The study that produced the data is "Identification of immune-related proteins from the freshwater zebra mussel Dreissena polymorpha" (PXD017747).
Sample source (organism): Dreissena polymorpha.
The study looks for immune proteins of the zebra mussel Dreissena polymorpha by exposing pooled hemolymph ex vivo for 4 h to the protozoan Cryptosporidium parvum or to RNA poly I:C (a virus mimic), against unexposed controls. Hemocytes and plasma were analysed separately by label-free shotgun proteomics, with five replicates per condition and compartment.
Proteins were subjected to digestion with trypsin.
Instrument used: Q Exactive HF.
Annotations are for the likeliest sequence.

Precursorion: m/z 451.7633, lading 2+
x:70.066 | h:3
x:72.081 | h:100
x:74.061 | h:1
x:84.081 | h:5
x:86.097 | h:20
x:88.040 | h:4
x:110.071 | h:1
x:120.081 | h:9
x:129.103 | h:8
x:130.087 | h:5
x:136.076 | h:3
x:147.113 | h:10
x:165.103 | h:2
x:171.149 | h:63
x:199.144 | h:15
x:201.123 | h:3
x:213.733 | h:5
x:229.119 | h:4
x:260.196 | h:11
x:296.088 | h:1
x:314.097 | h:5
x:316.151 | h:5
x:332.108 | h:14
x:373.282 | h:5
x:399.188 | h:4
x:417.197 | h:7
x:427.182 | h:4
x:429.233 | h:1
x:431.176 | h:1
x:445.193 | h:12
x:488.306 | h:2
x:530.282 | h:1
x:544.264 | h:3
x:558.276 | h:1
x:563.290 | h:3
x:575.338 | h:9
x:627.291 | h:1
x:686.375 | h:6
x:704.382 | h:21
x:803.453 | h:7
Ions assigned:
| m/z | ion |
|---|---|
| 72.081 | imm. V |
| 84.081 | imm. K-NH3 |
| 86.097 | imm. L/I |
| 88.040 | imm. D |
| 129.103 | y1-H2O |
| 130.087 | y1-NH3 |
| 147.113 | y1 |
| 171.149 | a2 |
| 199.144 | b2 |
| 201.123 | internal VE-CO |
| 229.119 | internal VE |
| 260.196 | y2 |
| 314.097 | internal ESD-H2O |
| 316.151 | internal VES |
| 332.108 | internal ESD |
| 373.282 | y3 |
| 429.233 | internal SDLI |
| 431.176 | internal VESD |
| 445.193 | internal ESDL |
| 488.306 | y4 |
| 575.338 | y5 |
| 686.375 | y6-H2O |
| 704.382 | y6 |
| 803.453 | y7 |
Peptide candidates:
  VVESDLIK (0.99)
Theoretical neutral mass: 901.5120 Da
Stretches of unproven order: none